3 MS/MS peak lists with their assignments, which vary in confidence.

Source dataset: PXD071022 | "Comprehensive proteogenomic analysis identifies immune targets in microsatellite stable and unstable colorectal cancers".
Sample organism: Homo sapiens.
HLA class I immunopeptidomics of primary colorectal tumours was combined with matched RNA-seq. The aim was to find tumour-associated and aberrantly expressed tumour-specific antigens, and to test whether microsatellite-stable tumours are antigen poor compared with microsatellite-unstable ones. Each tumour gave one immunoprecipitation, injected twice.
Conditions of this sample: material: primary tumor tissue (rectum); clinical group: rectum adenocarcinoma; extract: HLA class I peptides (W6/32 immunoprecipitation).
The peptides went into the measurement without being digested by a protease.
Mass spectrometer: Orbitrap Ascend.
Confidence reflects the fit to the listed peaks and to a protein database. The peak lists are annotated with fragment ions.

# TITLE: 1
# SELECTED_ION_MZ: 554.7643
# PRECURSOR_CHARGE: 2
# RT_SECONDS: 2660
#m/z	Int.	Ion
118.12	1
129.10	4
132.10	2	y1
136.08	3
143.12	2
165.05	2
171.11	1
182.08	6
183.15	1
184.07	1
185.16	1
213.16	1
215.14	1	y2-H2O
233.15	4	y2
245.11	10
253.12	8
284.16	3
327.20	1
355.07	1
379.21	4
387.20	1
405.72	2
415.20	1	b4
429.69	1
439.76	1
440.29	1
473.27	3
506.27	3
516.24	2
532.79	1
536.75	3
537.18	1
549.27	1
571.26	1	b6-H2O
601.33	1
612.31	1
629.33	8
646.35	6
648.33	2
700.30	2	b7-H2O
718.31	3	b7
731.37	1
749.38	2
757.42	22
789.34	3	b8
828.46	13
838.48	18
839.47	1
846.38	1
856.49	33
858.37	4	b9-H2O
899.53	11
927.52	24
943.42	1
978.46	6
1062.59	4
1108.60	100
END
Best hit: M[+15.9949]PVASSEASTL 0.90
Mods: oxidation on M1
Calculated mass: 1107.5118 Da
Cleavages seen: 5 of 10
Likely co-fragmented peptide: TERELKVAY, 2+, precursor 554.80. Ions: y1 182.08, y2 253.12, b3 387.20, b4 516.24, b5 629.33, b6 757.42, b7 856.49, b8 927.52

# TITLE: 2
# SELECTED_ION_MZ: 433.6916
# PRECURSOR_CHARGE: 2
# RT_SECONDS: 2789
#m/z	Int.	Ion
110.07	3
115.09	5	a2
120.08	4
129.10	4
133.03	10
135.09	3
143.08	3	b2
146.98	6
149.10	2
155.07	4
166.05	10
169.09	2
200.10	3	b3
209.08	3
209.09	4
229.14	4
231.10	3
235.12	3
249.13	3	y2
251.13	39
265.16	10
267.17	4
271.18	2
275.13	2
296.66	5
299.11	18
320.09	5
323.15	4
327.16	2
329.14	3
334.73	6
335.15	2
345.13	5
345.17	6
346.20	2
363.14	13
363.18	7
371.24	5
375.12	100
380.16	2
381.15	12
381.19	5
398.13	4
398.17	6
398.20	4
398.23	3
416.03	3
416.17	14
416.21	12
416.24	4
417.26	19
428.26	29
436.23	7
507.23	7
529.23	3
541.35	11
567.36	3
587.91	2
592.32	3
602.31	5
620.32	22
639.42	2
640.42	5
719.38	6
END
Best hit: AAGVGDM[+15.9949]VM 0.70 / AAGVGDMVM[+15.9949] 0.15
The peaks do not settle the modification site.

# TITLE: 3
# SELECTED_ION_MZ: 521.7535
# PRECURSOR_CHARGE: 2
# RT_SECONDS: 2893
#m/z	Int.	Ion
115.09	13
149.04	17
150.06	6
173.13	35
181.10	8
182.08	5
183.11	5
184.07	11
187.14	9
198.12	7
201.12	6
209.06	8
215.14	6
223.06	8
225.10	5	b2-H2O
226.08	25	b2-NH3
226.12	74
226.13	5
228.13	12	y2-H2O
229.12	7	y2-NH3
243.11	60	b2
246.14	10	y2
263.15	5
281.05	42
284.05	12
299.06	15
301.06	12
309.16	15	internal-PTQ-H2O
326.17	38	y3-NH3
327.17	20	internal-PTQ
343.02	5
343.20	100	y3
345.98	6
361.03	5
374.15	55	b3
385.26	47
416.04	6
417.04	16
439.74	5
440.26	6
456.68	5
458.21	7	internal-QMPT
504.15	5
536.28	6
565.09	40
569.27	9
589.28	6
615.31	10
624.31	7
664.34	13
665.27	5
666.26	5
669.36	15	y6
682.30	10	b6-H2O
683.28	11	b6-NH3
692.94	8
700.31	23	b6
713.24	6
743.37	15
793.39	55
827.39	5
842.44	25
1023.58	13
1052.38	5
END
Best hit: NQMPTQPQV 0.99
Mods: none
Calculated mass: 1041.4913 Da
Cleavages seen: 4 of 8